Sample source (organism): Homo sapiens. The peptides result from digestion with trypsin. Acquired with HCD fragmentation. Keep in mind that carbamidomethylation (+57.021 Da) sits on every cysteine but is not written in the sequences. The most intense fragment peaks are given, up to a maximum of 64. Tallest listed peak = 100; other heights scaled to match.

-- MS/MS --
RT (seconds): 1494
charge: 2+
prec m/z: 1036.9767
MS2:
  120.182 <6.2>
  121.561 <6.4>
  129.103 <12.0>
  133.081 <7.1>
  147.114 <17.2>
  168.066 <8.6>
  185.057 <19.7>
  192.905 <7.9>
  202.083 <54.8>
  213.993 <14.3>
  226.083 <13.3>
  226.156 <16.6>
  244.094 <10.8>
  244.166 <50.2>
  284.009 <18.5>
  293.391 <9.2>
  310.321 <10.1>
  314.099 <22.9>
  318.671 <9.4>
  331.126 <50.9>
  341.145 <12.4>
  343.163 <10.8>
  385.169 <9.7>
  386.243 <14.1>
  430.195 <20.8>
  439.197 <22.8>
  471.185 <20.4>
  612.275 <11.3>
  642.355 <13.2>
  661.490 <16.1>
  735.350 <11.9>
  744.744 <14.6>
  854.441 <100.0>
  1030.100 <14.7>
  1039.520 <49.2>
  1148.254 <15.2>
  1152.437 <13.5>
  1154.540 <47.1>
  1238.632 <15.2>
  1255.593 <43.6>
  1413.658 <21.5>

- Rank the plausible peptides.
  SNEVETSATN(deam)GQPDQQAAPK (confidence 99%)

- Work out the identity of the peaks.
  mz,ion
147.114,y1
244.166,y2
386.243,y4
642.355,y6
854.441,y8
1039.520,y10
1154.540,y11
1255.593,y12
1413.658,y14
202.083,b2
331.126,b3
430.195,b4
129.103,y1-H2O
226.156,y2-H2O
185.057,b2-NH3
314.099,b3-NH3
226.083,int(NE-H2O)
244.094,int(NE)
341.145,int(QPD)
343.163,int(NEV)